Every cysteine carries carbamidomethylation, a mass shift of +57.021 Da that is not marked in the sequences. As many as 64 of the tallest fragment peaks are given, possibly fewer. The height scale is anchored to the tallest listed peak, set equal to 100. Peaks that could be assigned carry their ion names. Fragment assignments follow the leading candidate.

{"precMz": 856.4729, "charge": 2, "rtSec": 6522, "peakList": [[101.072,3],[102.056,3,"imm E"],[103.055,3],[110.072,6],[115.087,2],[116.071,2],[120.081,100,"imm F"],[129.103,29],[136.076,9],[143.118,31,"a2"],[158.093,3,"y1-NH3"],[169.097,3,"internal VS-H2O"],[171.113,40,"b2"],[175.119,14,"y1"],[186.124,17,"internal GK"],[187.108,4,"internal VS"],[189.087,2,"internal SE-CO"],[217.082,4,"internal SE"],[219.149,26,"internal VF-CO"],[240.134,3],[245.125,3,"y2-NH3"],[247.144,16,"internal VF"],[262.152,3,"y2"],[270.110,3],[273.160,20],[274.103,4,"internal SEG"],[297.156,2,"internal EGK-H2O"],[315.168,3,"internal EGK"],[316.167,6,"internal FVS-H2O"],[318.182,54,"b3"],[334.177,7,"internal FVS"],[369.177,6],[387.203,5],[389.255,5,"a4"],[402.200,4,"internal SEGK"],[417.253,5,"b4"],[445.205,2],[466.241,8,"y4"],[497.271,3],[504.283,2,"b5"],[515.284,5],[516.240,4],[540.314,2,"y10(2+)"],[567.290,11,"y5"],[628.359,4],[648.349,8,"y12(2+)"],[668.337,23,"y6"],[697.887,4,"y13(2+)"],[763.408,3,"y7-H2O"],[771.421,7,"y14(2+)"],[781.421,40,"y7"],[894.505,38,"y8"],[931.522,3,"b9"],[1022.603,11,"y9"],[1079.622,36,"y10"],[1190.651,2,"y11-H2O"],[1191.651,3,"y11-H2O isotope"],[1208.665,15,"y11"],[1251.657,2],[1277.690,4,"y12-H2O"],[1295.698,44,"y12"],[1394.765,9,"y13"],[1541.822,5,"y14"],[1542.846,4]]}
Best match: AVFVSEGKILTTGFSR (confidence 99%)
Mods: none; Formula: C78H126N20O23; Calculated mass: 1710.9305 Da; Error: +0.5 ppm; Share of listed intensity explained: 85%; Bonds covered: 13 of 15; From protein: Coronin-1A (CORO1A, P31146); Species: Homo sapiens; Order not fixed by the main ion series: A1-V2, G13-F14

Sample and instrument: Sampled organism(s): Homo sapiens. The sample: material: peripheral blood mononuclear cells; treatment: untreated control; extract: nuclear proteins; method: Q Exactive LC-MS/MS. The peptides result from digestion with trypsin. Method used for fragmentation: HCD.